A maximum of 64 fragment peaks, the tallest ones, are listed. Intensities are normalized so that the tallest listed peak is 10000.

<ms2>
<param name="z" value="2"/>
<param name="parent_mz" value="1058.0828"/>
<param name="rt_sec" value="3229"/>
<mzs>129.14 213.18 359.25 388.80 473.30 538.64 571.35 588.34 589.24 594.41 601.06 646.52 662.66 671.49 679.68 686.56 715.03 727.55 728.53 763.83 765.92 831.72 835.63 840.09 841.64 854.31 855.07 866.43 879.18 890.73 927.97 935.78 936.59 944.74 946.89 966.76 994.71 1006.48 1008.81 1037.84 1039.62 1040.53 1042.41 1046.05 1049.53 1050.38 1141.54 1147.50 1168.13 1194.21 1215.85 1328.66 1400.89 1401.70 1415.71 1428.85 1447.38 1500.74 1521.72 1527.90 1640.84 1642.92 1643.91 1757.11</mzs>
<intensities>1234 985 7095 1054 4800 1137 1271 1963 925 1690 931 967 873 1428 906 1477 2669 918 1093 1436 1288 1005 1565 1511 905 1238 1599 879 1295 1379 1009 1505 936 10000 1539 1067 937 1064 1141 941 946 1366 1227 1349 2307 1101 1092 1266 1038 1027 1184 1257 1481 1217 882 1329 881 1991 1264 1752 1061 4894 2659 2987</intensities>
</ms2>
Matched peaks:
129.14	y1-H2O
359.25	y3
473.30	y4
571.35	y10++ or y5-NH3
588.34	y5
589.24	y5 iso1
594.41	b5
715.03	b13++
879.18	b16++
944.74	y17++
1008.81	y18++
1141.54	y10
1400.89	a13
1428.85	b13
1521.72	y14
1527.90	b14
1642.92	b15
1643.91	b15 iso1
1757.11	b16
Proposed peptides:
#1 VKPIRPIGIFSGYVDNPDK (99%)
Mods: none
Elemental formula: C98H155N25O27
Monoisotopic mass: 2114.1524 Da
Precursor error: -0.7 ppm
Matched intensity: 49%
Cleavages seen: 8 of 18
Source protein: Acyl-coenzyme A synthetase ACSM2A, mitochondrial (ACSM2A, Q08AH3)
Location: 414-432
Taxon: Homo sapiens
Neutral mass: 2114.151 Da

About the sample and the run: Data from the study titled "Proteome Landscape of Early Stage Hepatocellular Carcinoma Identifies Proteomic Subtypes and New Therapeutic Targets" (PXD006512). Sample species: Homo sapiens. The protease used was trypsin. Acquisition: HCD on Orbitrap Fusion. MS2 resolution: low (0.5 m/z tolerance).